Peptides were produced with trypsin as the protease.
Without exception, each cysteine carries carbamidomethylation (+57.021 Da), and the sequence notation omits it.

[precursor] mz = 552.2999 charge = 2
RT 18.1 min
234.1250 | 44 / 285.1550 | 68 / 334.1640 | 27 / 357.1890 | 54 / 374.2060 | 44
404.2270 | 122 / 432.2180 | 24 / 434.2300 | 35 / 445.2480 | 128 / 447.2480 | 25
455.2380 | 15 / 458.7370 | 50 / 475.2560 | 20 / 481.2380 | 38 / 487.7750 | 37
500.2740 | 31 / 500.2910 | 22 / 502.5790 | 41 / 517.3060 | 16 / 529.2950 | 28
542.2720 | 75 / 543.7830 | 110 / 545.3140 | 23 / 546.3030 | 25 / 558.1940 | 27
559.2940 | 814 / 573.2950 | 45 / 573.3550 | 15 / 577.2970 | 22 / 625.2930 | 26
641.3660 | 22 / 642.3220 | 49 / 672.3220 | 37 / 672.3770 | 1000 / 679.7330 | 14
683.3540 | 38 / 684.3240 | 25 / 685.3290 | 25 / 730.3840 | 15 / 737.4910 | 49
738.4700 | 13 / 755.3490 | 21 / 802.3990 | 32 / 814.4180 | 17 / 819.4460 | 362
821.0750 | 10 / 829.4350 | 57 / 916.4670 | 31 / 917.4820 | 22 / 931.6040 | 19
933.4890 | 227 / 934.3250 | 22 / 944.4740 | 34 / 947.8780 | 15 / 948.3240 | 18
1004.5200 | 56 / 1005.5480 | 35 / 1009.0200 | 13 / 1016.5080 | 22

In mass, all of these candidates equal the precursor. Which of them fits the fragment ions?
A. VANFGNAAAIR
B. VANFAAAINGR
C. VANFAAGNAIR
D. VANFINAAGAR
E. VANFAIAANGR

D, VANFINAAGAR. Matches among the b and y ions: 6 for A, 6 for B, 6 for C, 10 for D and 6 for E.

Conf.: 0.99
Ions assigned: y(5) at 445.2480 | y(6) at 559.2940 | y(7) at 672.3770 | y(8) at 819.4460 | y(9) at 933.4890 | y(10) at 1004.5200 | b(3) at 285.1550 | b(4) at 432.2180 | b(5) at 545.3140 | b(7) at 730.3840 | y(4)-NH3 at 357.1890 | y(6)-NH3 at 542.2720 | y(9)-NH3 at 916.4670 | y(9)-NH3^2 at 458.7370 | b(6)-NH3 at 642.3220 | a(4) at 404.2270 | parent-NH3^2 at 543.7830